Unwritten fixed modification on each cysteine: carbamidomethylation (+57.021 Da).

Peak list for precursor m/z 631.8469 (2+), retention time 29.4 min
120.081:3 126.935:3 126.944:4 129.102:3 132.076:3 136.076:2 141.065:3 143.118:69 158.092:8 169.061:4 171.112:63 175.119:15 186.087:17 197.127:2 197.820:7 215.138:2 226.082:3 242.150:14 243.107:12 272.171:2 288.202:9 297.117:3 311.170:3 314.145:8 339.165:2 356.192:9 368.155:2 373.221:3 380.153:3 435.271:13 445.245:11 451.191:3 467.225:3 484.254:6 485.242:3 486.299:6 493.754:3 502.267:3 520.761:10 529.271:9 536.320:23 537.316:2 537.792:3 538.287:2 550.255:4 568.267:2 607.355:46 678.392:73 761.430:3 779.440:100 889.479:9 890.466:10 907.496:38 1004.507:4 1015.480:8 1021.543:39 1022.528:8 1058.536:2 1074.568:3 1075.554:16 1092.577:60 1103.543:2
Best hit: AVANQTAATFLR
Chance of being right: 0.99
Runners-up: none close
Modifications: none; Calculated mass: 1261.6779 Da; Precursor error: +1.1 ppm; Share of listed intensity explained: 85%; Measured neutral mass: 1261.679 Da
Ions assigned:
- y1, 175.12
- y2, 288.20
- y3, 435.27
- y4, 536.32
- y5, 607.36
- y6, 678.39
- y7, 779.44
- y8, 907.50
- y9, 1021.54
- y10, 1092.58
- b2, 171.11
- b3, 242.15
- b4, 356.19
- b5, 484.25
- y1-NH3, 158.09
- y7-H2O, 761.43
- y8-NH3, 890.47
- y8-H2O++, 445.25
- y9-NH3, 1004.51
- y9-H2O++, 502.27
- y10-H2O, 1074.57
- y10-NH3, 1075.55
- y10-H2O++, 537.79
- b4-NH3, 339.17
- b5-NH3, 467.23
- b6-NH3, 568.27
- a2, 143.12
- internal AN, 186.09
- internal NQ, 243.11
- internal ANQ, 314.15
- imm(F), 120.08

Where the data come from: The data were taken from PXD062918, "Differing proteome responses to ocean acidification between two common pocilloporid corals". The sample under study is from Stylophora pistillata. Sample conditions: material: whole body tissue; treatment: seawater pCO2 ~940 ppm; time: 62 days; medium: seawater at 28 C; method: Q Exactive HF, label-free. Enzymatic digestion was performed using trypsin. Fragmentation technique: HCD.